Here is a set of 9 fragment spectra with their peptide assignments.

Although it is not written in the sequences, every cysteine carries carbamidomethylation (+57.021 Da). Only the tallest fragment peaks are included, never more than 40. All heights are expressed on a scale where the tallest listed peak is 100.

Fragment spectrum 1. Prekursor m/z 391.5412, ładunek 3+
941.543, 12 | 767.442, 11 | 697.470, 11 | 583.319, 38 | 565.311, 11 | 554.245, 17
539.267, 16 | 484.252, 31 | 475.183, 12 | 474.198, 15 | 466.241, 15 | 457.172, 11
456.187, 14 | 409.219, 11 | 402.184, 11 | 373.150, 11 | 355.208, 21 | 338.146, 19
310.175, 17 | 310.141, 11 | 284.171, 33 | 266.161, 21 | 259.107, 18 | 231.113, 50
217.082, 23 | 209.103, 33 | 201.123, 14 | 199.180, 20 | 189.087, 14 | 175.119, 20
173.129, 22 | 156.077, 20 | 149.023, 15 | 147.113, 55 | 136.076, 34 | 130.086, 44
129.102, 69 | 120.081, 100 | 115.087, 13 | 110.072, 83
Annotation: y1-H2O = 129.102 | y1 = 147.113 | y1-NH3 = 130.086 | y8 = 941.543 | y6 = 697.470
Matches:
1. ACDELRPALK, fairly confident, 90%

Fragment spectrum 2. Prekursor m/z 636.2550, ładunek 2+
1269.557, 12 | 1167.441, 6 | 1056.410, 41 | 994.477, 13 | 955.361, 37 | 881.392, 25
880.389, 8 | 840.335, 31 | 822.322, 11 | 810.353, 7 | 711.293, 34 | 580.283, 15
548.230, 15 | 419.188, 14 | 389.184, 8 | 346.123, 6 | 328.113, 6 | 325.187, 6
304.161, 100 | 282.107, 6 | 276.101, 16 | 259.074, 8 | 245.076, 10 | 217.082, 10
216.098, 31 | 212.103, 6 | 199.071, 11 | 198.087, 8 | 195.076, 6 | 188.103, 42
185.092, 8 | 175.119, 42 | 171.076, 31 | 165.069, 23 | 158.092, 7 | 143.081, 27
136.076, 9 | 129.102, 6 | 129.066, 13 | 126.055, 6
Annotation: y2 = 304.161 | a2 = 188.103 | y1 = 175.119 | y8 = 1056.410 | y7 = 955.361 | y5 = 711.293 | y6 = 840.335 | b2 = 216.098 | y4 = 548.230 | y3 = 419.188 | b2-NH3 = 199.071 | y6-H2O = 822.322 | internal TD = 217.082 | internal DE = 245.076 | immonium Y = 136.076 | b2-H2O = 198.087 | y1-NH3 = 158.092 | internal TDE = 346.123 | internal TDE-H2O = 328.113
Matches:
1. NTTDEYEDER, confident, 99%

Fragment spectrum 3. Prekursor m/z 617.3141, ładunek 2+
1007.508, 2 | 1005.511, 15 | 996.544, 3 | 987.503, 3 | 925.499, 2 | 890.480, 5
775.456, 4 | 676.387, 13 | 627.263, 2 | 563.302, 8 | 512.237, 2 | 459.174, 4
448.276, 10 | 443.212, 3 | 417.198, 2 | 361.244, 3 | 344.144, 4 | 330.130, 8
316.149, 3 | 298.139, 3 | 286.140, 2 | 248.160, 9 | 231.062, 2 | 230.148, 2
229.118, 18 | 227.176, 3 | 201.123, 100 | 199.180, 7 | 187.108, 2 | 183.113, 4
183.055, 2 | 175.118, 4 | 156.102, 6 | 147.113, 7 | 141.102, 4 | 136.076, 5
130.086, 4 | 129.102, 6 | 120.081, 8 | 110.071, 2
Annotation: a2 = 201.123 | b2 = 229.118 | y9 = 1005.511 | y6 = 676.387 | y4 = 448.276 | y2 = 248.160 | internal DDV = 330.130 | y5 = 563.302 | y1 = 147.113 | y1-H2O = 129.102 | y8 = 890.480 | b4 = 459.174 | y7 = 775.456 | y1-NH3 = 130.086 | b3 = 344.144 | a3 = 316.149 | y3 = 361.244 | y9-H2O = 987.503 | internal IDDV = 443.212 | internal DD = 231.062 | y2-H2O = 230.148 | internal DSLT = 417.198
Matches:
1. DIDDVIDSLTK, confident, 99%

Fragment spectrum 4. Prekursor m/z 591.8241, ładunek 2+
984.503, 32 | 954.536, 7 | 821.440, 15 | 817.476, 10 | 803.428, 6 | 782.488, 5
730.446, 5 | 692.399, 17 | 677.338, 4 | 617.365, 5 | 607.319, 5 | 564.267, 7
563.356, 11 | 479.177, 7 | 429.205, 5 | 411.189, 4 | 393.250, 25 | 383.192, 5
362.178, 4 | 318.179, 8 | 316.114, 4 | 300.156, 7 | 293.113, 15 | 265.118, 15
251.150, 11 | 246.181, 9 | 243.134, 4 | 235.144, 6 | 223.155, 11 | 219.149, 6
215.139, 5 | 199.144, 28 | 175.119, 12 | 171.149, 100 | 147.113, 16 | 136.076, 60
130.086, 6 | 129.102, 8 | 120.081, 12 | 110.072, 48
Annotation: a2 = 171.149 | immonium Y = 136.076 | y8 = 984.503 | b2 = 199.144 | y3 = 393.250 | y6 = 692.399 | y1 = 147.113 | internal YE-CO = 265.118 | internal YE = 293.113 | y7 = 821.440 | immonium F = 120.081 | y5 = 563.356 | y2 = 246.181 | y1-H2O = 129.102 | internal GIF = 318.179 | internal YEEG = 479.177 | internal EGI = 300.156 | y1-NH3 = 130.086 | y7-H2O = 803.428 | internal EEG = 316.114
Matches:
1. VVYEEGIFVK, confident, 99%

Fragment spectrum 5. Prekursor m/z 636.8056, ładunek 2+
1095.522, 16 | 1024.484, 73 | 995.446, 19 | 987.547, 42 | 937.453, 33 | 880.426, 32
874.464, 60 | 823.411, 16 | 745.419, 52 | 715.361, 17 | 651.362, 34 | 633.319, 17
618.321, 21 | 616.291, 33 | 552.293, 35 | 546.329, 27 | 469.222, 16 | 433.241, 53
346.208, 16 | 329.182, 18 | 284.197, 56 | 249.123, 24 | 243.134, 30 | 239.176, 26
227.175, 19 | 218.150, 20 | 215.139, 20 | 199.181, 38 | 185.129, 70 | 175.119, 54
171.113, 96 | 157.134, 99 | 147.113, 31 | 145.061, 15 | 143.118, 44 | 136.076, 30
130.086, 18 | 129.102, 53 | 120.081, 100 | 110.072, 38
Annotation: immonium F = 120.081 | a2 = 157.134 | y10-CH4SO = 1024.484 | b2 = 185.129 | y1 = 175.119 | y4-CH4SO = 552.293 | y5-CH4SO = 651.362 | y9-CH4SO = 937.453 | y4 = 616.291 | y8-CH4SO = 880.426 | b4 = 329.182 | y5 = 715.361 | y7-CH4SO = 823.411 | y3 = 469.222 | y11-CH4SO = 1095.522
Matches:
1. LASGGGDVFFM[Oxidation]R, confident, 99%

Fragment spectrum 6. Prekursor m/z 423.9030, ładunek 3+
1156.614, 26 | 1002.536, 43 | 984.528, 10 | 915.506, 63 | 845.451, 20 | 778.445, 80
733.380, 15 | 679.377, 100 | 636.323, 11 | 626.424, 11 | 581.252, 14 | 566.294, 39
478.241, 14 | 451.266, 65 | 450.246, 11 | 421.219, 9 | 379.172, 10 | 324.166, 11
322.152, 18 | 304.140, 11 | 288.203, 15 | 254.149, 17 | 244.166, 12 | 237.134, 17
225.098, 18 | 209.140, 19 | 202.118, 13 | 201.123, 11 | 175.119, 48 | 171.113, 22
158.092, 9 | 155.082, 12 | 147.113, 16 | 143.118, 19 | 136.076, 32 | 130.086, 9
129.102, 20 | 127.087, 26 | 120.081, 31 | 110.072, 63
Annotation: y5 = 679.377 | y6 = 778.445 | y3 = 451.266 | immonium H = 110.072 | y7 = 915.506 | y1 = 175.119 | y8 = 1002.536 | y4 = 566.294 | immonium Y = 136.076 | internal GP-CO = 127.087 | y10 = 1156.614 | b2 = 171.113 | a2 = 143.118 | internal HV-CO = 209.140 | internal PSH = 322.152 | internal SH = 225.098 | internal HV = 237.134 | y2 = 288.203 | internal GP = 155.082 | internal PSH-H2O = 304.140 | internal SHV = 324.166 | y8-H2O = 984.528 | internal GPSH = 379.172 | y1-NH3 = 158.092 | internal PSHV = 421.219
Matches:
1. LGPSHVLDYLR, confident, 99%

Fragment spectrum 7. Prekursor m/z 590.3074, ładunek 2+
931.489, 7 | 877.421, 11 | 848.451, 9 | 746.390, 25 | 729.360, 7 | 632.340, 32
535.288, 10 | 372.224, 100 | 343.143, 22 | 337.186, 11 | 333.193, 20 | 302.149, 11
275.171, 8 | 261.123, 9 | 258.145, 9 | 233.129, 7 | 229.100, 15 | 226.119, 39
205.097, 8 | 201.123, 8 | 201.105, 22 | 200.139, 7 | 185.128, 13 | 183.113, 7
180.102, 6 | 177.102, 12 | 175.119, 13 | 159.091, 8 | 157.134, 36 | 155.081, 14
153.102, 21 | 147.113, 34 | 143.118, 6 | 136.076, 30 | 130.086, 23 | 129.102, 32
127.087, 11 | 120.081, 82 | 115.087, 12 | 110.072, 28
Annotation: a2 = 157.134 | y1 = 147.113 | y1-H2O = 129.102 | y1-NH3 = 130.086 | y2 = 333.193 | b2 = 185.128 | y7 = 848.451 | immonium W = 159.091 | y8-CH4SO = 931.489
Matches:
1. ALM[Oxidation]TSLDVWK, fairly confident, 90%

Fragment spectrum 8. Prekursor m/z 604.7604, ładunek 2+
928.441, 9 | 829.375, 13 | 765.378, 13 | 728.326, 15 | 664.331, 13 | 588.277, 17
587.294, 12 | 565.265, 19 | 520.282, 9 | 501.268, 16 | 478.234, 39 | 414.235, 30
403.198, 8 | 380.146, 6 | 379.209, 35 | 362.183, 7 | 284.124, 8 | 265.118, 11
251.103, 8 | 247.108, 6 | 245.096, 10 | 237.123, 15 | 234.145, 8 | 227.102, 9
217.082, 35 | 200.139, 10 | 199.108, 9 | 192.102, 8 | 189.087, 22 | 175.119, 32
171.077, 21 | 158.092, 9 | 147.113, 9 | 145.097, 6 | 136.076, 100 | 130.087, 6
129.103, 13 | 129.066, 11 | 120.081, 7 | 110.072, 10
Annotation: immonium Y = 136.076 | y4 = 478.234 | b2 = 217.082 | y4-CH4SO = 414.235 | a2 = 189.087 | y5 = 565.265 | y5-CH4SO = 501.268 | y6 = 728.326 | internal YT-CO = 237.123 | y7-CH4SO = 765.378 | y7 = 829.375 | y6-CH4SO = 664.331 | y1-H2O = 129.103 | internal YT = 265.118 | internal PM[Oxidation] = 245.096 | y1 = 147.113 | y8-CH4SO = 928.441 | y2 = 234.145 | internal YS = 251.103 | y1-NH3 = 130.087 | b3 = 380.146 | internal YT-H2O = 247.108
Matches:
1. TDYTYSPM[Oxidation]SK, confident, 99%

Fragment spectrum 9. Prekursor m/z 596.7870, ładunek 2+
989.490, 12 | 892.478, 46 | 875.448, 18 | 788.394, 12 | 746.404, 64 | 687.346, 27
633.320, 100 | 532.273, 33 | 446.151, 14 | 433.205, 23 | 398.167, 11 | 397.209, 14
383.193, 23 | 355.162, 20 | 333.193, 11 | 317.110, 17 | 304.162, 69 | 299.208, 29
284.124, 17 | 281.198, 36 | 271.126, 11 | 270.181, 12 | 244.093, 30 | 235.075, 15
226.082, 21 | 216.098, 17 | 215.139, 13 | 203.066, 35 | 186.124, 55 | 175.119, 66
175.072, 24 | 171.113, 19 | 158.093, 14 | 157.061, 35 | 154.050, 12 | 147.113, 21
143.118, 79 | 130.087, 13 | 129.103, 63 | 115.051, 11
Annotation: a2 = 143.118 | y1-H2O = 129.103 | y5 = 687.346 | y1 = 147.113 | b2 = 171.113 | y1-NH3 = 130.087 | y6 = 788.394 | y2 = 333.193
Matches:
1. GISM[Oxidation]TPEQWK, confident, 99%

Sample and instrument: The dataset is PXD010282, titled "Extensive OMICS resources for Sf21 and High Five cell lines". The study's record names Spodoptera frugiperda and Trichoplusia ni. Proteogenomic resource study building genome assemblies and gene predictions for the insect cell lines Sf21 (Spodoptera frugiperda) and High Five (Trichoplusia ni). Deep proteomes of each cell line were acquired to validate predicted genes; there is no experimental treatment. Cell pellets lysed by sonication in RapiGest, reduced/alkylated, TCA precipitated, LysC/trypsin digested, HLB desalted, offline high-pH RP fractionation into 10 pooled fractions; nanoLC-MS/MS DDA HCD on Orbitrap Fusion Lumos. Digested with trypsin. The peak lists were processed by MaxQuant, which moves fragments of known charge to their 1+ m/z.